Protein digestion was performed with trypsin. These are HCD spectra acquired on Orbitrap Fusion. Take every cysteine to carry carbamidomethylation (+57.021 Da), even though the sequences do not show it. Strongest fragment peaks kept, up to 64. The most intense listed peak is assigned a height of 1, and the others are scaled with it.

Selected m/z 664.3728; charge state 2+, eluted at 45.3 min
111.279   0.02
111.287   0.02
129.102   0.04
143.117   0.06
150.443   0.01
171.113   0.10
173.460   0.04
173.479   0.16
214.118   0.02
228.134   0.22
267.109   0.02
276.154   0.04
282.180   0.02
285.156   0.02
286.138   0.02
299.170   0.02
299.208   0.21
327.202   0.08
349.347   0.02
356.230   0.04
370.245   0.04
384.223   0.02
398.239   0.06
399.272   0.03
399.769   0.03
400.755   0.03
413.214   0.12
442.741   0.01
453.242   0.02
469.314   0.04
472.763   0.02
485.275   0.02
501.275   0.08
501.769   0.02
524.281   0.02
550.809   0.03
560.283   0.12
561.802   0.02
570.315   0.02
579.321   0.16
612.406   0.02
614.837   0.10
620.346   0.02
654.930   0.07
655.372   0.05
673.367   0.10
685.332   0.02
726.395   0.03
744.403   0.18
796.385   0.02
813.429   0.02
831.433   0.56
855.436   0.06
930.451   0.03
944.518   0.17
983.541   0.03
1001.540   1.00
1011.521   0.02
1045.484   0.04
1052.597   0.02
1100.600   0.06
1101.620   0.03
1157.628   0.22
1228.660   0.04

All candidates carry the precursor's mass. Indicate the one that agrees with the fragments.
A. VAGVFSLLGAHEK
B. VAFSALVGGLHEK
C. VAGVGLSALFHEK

The peptide is VAGVGLSALFHEK (C).

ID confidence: very high, 99%
Fragment annotation: y1-H2O = 129.102, a2 = 143.117, b2 = 171.113, internal GVG = 214.118, b3 = 228.134, internal HE = 267.109, y2 = 276.154, internal AGVG = 285.156, a4 = 299.208, b4 = 327.202, a5 = 356.230, b5 = 384.223, y3 = 413.214, y8++ = 472.763, y9++ = 501.275, y10++ = 550.809, y4 = 560.283, y11-H2O++ = 570.315, y11++ = 579.321, y12++ = 614.837, b8 = 655.372, y5 = 673.367, y6-H2O = 726.395, y6 = 744.403, y7-H2O = 813.429, y7 = 831.433, y8 = 944.518, y9 = 1001.540, b11 = 1052.597, y10 = 1100.600, y11 = 1157.628, y12 = 1228.660